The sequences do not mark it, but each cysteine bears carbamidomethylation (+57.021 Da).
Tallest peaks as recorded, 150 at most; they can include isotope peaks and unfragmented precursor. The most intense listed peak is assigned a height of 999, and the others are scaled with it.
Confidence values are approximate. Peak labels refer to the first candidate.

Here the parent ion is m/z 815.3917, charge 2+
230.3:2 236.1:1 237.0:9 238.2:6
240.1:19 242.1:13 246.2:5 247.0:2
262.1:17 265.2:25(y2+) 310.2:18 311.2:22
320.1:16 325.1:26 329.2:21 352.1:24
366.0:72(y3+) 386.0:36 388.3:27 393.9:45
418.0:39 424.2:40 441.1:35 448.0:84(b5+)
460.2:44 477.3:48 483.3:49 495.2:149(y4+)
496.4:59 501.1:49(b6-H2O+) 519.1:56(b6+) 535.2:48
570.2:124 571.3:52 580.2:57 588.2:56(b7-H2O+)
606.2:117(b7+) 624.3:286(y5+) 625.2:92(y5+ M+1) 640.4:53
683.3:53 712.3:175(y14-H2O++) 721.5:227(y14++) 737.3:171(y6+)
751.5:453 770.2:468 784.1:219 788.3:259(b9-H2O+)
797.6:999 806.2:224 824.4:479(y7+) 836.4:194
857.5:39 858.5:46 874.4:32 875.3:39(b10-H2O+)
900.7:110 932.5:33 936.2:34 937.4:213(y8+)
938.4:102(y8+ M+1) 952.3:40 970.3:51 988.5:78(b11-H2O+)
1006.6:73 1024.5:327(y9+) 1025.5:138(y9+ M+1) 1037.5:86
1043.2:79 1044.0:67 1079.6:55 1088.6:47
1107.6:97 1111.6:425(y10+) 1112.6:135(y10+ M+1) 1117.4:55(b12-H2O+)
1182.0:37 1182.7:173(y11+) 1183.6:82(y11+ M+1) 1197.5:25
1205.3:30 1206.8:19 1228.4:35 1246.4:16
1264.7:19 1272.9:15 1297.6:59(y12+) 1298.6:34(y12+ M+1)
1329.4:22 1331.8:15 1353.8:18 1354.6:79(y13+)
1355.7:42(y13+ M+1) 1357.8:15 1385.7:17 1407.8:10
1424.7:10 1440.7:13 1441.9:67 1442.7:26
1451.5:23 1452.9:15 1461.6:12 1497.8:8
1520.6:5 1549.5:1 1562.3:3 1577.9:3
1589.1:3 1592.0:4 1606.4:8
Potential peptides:
#1 TSSGDASSLSIEETNK[Label:2H(4)]: 99%
Modifications: a SILAC label on K16
Chemical formula: C64H104[2H]4N18O31
Calculated mass: 1628.7679 Da
Precursor mass error: +0.6 ppm
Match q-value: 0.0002
Protein match: U4/U6.U5 tri-snRNP-associated protein 1 (SART1, O43290)
Protein's organism: Homo sapiens
Residues whose order the peaks leave open: T1-S2, N15-K16

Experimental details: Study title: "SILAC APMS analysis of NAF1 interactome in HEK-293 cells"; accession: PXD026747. organism=Homo sapiens. Affinity purification of GFP-tagged H/ACA RNP proteins (NAF1, NHP2, GAR1) from inducible HEK293 cells with SILAC labelling against control cells without the tagged protein. The aim is to map the interactome and the assembly intermediates of box H/ACA RNPs. Sample details: strain: Flp-In T-REx 293; material: cells; time: 3 h induction. The proteins had been digested by trypsin. The experiment used LTQ Orbitrap Elite as its mass spectrometer. Low-resolution MS/MS; allow 0.5 m/z on fragment masses.